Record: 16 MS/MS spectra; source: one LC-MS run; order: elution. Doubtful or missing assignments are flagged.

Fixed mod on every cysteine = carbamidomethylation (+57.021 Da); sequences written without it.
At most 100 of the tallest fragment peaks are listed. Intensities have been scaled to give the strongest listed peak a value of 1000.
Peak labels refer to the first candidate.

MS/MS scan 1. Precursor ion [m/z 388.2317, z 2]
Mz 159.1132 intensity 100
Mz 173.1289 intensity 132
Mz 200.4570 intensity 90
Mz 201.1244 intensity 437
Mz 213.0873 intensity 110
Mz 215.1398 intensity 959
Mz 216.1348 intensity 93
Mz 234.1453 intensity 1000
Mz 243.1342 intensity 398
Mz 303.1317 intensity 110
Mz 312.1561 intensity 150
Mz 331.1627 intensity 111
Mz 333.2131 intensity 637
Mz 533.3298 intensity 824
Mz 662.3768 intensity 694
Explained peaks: 234.15 y2, 333.21 y3, 533.33 y5, 662.38 y6, 243.13 b2, 216.13 y2-H2O, 215.14 a2, 173.13 int(TV-CO), 201.12 int(TV)
Rank 1: IETVVSK - likely, 70%
Observed mass: 774.449 Da

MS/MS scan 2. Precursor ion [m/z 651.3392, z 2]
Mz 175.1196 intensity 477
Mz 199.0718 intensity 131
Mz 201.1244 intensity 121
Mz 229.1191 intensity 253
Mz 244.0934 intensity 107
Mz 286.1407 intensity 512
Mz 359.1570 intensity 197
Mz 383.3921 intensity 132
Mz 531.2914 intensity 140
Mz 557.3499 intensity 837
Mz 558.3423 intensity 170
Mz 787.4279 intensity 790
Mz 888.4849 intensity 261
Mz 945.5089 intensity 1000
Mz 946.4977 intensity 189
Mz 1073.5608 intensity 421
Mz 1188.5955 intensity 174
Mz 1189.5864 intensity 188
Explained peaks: -
Rank 1: unknown
Observed mass: 1300.664 Da

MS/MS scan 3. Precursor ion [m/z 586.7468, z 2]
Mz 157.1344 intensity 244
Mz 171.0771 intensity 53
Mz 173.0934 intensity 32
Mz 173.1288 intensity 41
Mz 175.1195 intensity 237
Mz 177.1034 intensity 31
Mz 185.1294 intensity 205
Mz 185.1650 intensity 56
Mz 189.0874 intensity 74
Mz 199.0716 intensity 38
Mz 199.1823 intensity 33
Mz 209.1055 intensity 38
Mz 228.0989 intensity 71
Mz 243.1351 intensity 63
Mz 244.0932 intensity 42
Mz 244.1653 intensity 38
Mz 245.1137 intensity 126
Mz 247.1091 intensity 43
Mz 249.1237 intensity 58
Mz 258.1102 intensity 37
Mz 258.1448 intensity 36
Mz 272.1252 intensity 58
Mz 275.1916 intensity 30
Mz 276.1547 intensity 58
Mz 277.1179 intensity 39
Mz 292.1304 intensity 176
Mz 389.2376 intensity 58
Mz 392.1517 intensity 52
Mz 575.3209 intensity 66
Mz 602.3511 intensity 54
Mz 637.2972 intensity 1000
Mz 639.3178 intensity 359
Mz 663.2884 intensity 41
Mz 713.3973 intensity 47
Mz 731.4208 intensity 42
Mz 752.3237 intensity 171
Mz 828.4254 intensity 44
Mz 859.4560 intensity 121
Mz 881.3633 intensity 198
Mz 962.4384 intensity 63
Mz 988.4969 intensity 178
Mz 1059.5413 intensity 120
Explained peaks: 175.12 y1, 637.30 y5, 752.32 y6, 881.36 y7, 292.13 b3
Rank 1: SGFEDPSYDR - likely, 80%
Observed mass: 1171.479 Da

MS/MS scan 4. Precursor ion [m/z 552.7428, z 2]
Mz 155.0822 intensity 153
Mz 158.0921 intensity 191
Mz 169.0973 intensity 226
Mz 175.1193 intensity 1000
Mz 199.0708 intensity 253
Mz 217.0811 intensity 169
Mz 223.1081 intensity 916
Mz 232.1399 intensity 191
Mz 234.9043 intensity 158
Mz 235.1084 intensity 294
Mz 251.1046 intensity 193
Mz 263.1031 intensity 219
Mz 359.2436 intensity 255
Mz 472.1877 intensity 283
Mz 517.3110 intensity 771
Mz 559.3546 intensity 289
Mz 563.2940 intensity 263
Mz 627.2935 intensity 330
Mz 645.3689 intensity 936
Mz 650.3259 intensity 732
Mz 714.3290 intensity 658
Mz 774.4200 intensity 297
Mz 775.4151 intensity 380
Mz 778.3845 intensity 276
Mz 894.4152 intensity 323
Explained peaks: 175.12 y1, 232.14 y2, 627.29 y5, 714.33 y6, 263.10 b2, 158.09 y1-NH3, 563.29 y5-CH4SO, 650.33 y6-CH4SO, 778.38 y7-CH4SO, 235.11 a2
Rank 1: FDQSTFM[Oxidation]GR - very likely, 85%
Precursor error: +0.4 ppm | Cleavages seen: 5 of 8 | Protein: Sideroflexin 5 (THAPSDRAFT_28704, B8C674) | Observed mass: 1103.471 Da

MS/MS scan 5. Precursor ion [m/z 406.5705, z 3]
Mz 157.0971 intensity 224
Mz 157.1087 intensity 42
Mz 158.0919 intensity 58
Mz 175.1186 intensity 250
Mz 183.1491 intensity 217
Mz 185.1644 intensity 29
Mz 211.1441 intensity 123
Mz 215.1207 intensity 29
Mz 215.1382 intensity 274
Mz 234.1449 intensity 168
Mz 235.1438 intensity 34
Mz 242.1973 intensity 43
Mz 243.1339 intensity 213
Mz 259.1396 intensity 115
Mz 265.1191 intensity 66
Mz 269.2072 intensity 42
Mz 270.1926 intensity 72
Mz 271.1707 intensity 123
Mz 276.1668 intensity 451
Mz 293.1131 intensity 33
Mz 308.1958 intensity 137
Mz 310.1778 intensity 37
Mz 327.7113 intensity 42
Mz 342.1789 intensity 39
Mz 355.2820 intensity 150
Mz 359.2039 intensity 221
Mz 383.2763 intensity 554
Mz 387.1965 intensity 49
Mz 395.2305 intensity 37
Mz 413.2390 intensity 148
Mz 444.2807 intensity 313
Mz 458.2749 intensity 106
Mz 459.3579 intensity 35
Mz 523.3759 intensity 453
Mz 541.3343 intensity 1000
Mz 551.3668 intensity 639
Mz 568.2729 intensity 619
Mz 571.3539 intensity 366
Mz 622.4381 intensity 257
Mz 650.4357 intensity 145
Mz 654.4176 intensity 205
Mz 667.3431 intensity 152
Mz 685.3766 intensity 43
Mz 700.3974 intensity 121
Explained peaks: -
Rank 1: none found
Observed mass: 1216.690 Da

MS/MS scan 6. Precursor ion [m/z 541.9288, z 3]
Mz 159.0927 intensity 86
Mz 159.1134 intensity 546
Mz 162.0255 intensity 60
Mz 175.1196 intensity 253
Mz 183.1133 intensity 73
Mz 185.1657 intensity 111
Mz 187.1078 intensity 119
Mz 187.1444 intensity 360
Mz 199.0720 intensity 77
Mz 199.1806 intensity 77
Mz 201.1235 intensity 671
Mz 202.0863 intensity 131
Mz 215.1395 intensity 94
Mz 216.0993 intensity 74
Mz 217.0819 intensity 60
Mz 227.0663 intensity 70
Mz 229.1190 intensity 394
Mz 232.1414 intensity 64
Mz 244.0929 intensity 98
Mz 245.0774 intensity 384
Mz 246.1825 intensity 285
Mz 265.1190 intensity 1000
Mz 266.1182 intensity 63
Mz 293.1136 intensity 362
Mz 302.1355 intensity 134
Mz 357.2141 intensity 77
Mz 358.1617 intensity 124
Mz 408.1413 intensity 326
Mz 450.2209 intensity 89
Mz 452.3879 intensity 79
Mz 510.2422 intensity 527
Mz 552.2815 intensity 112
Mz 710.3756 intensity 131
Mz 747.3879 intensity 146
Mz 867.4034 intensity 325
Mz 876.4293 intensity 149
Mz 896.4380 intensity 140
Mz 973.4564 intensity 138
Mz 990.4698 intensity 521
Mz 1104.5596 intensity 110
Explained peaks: 246.18 y2, 747.39 y6, 876.43 y7, 990.47 y8, 552.28 y9 2+, 293.11 b2, 408.14 b3, 357.21 y3-H2O, 973.46 y8-NH3, 265.12 a2, 358.16 int(EDL)
Rank 1: YEDLLNEDEKEVK - near certain, 98%
Precursor error: -1.8 ppm | Cleavages seen: 7 of 12 | Protein: Ubiquinol-cytochrome-c reductase-like protein (THAPSDRAFT_261904, B8BYS9) | Observed mass: 1622.765 Da

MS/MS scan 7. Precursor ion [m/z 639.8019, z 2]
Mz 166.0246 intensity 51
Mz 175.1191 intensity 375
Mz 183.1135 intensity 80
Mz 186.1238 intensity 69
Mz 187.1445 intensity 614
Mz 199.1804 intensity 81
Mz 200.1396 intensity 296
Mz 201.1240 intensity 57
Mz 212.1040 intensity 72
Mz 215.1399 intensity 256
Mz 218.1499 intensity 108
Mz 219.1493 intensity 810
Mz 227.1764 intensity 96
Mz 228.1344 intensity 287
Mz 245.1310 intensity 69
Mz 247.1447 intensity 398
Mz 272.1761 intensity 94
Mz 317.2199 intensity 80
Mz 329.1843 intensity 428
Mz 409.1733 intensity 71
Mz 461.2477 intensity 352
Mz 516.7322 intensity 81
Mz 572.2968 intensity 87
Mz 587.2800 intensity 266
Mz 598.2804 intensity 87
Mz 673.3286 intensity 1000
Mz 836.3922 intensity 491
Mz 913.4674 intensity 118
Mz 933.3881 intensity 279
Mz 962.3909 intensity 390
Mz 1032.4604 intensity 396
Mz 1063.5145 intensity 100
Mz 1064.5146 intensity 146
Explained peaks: -
Rank 1: no reliable match
Observed mass: 1277.589 Da

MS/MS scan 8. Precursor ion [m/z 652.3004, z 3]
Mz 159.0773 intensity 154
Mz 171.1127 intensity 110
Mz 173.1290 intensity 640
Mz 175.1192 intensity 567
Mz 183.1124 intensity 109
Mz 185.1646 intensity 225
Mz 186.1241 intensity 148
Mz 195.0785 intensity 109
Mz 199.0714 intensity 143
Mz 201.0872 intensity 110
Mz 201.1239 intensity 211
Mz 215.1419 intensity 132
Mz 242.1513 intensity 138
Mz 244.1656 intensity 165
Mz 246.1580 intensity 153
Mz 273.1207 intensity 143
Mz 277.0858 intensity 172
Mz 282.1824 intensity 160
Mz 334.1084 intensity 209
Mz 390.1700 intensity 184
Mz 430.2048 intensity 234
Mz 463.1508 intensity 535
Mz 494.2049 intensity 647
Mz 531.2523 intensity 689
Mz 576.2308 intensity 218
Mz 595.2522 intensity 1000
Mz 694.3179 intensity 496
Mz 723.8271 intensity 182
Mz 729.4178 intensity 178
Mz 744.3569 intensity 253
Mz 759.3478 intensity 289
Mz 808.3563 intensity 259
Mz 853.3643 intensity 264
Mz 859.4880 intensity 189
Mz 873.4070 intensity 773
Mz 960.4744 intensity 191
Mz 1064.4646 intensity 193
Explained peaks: 175.12 y1, 494.20 y4, 595.25 y5, 694.32 y6, 808.36 y7, 334.11 b3, 463.15 b4, 576.23 b5, 273.12 y2-NH3, 430.20 y4-CH4SO, 531.25 y5-CH4SO, 159.08 a2, 390.17 int(M[Oxidation]EI)
Rank 1: ADM[Oxidation]EIVSINGTNVTGM[Oxidation]DR - very likely, 90%
Precursor error: +1.1 ppm | Cleavages seen: 8 of 17 | Protein: PDZ domain-containing protein (THAPSDRAFT_21595, B8BWS4) | Observed mass: 1953.879 Da

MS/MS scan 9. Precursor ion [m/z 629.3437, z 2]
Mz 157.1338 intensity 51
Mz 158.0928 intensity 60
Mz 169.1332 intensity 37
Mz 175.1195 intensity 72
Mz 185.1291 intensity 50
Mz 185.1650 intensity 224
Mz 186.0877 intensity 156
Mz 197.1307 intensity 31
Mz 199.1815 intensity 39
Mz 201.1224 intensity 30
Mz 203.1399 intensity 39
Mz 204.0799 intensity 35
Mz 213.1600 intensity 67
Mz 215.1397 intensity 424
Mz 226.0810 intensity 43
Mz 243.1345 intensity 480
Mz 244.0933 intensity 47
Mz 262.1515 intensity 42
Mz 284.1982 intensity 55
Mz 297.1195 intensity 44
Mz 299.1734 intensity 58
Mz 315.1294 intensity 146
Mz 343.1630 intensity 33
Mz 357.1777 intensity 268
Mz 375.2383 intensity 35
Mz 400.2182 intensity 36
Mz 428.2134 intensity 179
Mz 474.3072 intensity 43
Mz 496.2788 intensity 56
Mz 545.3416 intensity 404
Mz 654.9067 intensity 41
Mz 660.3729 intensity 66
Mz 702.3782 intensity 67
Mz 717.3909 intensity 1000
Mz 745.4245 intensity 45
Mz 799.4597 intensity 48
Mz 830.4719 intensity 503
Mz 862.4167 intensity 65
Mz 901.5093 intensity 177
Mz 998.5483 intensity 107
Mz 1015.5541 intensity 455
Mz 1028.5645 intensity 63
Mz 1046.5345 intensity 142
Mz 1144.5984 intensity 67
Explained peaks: -
Rank 1: none found
Observed mass: 1256.673 Da

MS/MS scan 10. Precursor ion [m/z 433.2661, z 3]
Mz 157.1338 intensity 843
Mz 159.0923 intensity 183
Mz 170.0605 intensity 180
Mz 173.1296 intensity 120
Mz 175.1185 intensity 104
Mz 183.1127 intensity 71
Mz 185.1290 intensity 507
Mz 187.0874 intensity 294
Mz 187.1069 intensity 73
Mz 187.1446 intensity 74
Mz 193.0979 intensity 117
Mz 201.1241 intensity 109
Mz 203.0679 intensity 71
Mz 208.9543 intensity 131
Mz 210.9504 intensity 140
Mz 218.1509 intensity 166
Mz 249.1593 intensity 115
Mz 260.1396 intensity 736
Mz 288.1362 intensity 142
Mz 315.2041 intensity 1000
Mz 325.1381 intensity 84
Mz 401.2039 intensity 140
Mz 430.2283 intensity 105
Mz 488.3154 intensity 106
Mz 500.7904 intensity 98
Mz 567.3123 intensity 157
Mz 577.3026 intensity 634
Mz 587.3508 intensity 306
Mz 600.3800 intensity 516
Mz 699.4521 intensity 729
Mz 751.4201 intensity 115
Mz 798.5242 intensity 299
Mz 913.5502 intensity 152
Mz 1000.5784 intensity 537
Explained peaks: 600.38 y5, 699.45 y6, 798.52 y7, 913.55 y8, 1000.58 y9, 500.79 y9 2+, 185.13 b2, 157.13 a2, 173.13 int(IS-CO), 183.11 int(IS-H2O), 201.12 int(IS), 203.07 int(SD), 401.20 int(SDVV)
Rank 1: IAISDVVIRPSK - near certain, 98%
Precursor error: -0.1 ppm | Cleavages seen: 6 of 11 | Protein: Arsenite methyltransferase (THAPSDRAFT_263461, B8C7I4) | Observed mass: 1296.776 Da

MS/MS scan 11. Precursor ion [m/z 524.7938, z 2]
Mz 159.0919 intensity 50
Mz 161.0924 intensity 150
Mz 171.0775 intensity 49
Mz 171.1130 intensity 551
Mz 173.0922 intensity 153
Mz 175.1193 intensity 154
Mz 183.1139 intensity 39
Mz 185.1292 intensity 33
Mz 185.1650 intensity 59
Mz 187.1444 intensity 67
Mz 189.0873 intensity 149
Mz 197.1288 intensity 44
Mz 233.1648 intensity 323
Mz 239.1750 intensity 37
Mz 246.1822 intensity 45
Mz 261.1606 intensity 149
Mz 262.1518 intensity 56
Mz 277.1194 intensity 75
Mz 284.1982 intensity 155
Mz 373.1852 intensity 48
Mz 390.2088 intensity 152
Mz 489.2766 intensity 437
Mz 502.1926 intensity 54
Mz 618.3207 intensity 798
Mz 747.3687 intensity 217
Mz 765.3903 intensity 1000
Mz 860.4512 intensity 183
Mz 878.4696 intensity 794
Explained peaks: 175.12 y1, 262.15 y2, 390.21 y3, 489.28 y4, 618.32 y5, 765.39 y6, 878.47 y7, 171.11 b2, 284.20 b3, 373.19 y3-NH3, 233.16 int(LF-CO), 261.16 int(LF), 277.12 int(FE)
Rank 1: AVLFEVQSR - near certain, 99%
Precursor error: +1.7 ppm | Cleavages seen: 7 of 8 | Protein: Coatomer subunit alpha (COP1, B8C5Y5) | Observed mass: 1047.573 Da

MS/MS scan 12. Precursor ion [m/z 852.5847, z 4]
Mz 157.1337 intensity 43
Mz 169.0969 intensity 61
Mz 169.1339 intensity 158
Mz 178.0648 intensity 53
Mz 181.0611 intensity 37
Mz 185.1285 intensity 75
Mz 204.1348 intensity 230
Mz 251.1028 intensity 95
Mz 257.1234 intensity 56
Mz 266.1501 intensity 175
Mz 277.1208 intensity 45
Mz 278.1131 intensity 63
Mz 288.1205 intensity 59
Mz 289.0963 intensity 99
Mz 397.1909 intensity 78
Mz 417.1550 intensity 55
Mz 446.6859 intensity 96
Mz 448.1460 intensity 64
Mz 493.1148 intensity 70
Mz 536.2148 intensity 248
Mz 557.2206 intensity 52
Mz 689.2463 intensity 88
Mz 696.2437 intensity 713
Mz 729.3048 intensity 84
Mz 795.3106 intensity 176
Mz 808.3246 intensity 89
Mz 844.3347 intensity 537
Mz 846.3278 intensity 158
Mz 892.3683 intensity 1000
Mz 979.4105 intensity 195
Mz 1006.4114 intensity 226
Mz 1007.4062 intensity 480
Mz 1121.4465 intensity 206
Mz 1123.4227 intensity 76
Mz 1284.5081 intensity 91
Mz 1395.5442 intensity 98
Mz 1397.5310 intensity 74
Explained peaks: 204.13 y2, 536.21 y5, 696.24 y6, 795.31 y7, 892.37 y8, 446.69 y8 2+, 1006.41 y9, 1284.51 y11, 185.13 b2, 808.32 b7, 1395.54 b12, 157.13 a2, 169.10 int(PA), 257.12 int(QQ), 266.15 int(PPA), 278.11 int(YN), 288.12 int(ATD), 289.10 int(CQ), 397.19 int(PPAM), 417.16 int(CQQ), 493.11 int(CGCD), 557.22 int(PPAMC)
Rank 1: IATDM[Oxidation]MEGNCQQPPAMCTADYNPVCGCDGK - toss-up, 40%; IATDMM[Oxidation]EGNCQQPPAMCTADYNPVCGCDGK - toss-up, 40%; IATDMMEGNCQQPPAM[Oxidation]CTADYNPVCGCDGK - long shot, 10%
Observed mass: 3406.310 Da

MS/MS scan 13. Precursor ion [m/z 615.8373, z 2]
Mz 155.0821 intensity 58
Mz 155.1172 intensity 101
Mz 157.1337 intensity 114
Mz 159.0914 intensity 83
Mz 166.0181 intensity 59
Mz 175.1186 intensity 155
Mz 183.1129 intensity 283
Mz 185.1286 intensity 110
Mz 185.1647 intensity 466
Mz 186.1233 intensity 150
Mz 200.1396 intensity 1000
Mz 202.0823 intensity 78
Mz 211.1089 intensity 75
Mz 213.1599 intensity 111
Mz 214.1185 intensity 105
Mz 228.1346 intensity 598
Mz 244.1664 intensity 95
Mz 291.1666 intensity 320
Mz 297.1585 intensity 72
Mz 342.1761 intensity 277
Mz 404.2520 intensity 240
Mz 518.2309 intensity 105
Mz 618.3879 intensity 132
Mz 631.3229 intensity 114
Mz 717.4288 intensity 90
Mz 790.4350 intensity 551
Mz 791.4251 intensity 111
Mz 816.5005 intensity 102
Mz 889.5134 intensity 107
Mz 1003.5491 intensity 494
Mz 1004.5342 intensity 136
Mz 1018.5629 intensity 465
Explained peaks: -
Rank 1: unknown
Observed mass: 1229.660 Da

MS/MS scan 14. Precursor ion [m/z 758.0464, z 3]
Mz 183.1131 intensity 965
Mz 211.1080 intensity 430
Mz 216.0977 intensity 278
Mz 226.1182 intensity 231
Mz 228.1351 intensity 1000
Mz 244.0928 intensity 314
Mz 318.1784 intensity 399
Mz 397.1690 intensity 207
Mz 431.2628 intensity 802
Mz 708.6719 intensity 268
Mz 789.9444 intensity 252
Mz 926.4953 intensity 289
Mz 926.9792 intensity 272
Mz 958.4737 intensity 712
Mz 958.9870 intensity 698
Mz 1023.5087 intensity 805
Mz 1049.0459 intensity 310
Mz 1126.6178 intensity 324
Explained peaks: 318.18 y3, 431.26 y4, 1126.62 y10, 228.14 b2, 211.11 b2-NH3, 397.17 b4-NH3, 216.10 int(NE-CO), 244.09 int(NE)
Rank 1: LNEGESM[Oxidation]VNRPDLLQELGNK - very likely, 90%
Precursor error: +0.4 ppm | Cleavages seen: 4 of 19 | Protein: Uncharacterized protein (THAPS_6807, B5YMJ1) | Observed mass: 2271.117 Da

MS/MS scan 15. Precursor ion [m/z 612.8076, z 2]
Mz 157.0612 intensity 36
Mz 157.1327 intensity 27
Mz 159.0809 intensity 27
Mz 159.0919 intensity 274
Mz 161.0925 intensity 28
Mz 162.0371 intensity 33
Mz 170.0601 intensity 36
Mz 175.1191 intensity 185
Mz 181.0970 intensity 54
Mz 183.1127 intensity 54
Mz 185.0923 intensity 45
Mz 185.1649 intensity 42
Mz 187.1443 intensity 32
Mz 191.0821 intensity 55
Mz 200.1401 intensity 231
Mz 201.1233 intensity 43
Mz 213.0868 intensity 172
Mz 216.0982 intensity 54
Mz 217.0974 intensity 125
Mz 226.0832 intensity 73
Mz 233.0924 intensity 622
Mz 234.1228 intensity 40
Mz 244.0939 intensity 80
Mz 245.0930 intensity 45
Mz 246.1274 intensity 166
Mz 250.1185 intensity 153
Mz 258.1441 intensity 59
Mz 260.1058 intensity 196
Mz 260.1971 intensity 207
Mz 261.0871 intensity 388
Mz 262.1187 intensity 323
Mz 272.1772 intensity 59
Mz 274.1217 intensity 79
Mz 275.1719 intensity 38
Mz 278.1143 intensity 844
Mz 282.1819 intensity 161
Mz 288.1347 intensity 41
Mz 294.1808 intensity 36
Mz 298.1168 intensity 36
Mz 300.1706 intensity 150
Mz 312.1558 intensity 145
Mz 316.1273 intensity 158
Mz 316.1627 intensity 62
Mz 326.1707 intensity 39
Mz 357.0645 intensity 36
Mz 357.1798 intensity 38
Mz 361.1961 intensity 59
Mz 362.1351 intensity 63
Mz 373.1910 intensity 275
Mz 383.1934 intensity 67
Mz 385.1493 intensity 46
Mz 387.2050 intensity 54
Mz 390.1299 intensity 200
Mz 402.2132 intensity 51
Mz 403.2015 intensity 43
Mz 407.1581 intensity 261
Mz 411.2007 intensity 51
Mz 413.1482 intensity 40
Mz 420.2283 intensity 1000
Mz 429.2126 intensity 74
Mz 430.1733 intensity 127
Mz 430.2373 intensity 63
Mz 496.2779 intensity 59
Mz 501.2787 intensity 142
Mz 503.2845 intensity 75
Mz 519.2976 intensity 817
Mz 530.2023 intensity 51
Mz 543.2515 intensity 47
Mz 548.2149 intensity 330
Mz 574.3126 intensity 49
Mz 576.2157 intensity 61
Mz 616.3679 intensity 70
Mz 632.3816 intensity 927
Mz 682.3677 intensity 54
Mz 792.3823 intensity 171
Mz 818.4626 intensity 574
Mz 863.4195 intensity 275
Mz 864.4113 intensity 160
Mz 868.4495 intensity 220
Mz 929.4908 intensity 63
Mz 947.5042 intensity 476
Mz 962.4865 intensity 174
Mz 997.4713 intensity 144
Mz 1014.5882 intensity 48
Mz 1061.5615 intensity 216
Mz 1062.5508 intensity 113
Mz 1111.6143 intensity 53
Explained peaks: 260.20 y2, 420.23 y3, 519.30 y4, 632.38 y5, 818.46 y6, 947.50 y7, 278.11 b2, 407.16 b3, 403.20 y3-NH3, 929.49 y7-H2O, 260.11 b2-H2O, 261.09 b2-NH3, 390.13 b3-NH3, 576.22 b4-NH3, 250.12 a2, 216.10 int(NE-CO), 226.08 int(NE-H2O), 244.09 int(NE), 246.13 int(CL-CO), 272.18 int(WL-CO), 274.12 int(CL), 288.13 int(EW-CO), 298.12 int(EW-H2O), 300.17 int(WL), 316.13 int(EW), 373.19 int(LVC), 411.20 int(EWL-H2O), 429.21 int(EWL), 430.17 int(NEW), 159.09 imm W
Rank 1: YNEWLVCLK - near certain, 99%
Precursor error: -0.2 ppm | Cleavages seen: 6 of 8 | Protein: Uncharacterized protein (THAPSDRAFT_31113, B8BSI6) | Observed mass: 1223.601 Da

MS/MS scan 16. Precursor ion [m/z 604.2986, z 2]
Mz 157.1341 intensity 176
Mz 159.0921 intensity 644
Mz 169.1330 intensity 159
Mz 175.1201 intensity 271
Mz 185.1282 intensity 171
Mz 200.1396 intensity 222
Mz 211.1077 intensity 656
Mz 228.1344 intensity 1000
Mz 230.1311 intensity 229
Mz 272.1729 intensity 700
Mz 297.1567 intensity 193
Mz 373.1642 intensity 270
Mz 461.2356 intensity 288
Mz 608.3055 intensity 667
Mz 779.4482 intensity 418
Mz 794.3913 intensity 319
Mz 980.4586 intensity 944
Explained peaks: 461.24 y5, 608.31 y6, 794.39 y7, 980.46 y8, 228.13 b2, 211.11 b2-NH3, 200.14 a2, 373.16 int(WW), 159.09 imm W
Rank 1: VQWWFGDAAK - very likely, 90%
Precursor error: +0.4 ppm | Cleavages seen: 4 of 9 | Protein: Spermidine synthase (THAPSDRAFT_21371, B8BUZ5) | Observed mass: 1206.583 Da

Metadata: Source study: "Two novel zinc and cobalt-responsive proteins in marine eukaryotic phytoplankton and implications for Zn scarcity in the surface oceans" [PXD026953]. The study asks how marine diatoms respond at the proteome level to scarce zinc and cobalt, and identifies two Zn/Co responsive proteins (ZCRP-A and ZCRP-B). In this dataset, Thalassiosira pseudonana cultures grown with added zinc (no cobalt) or with a range of added cobalt (no zinc) were analysed by label-free global proteomics. The peptides come from proteins digested with trypsin. These spectra were measured on Q Exactive.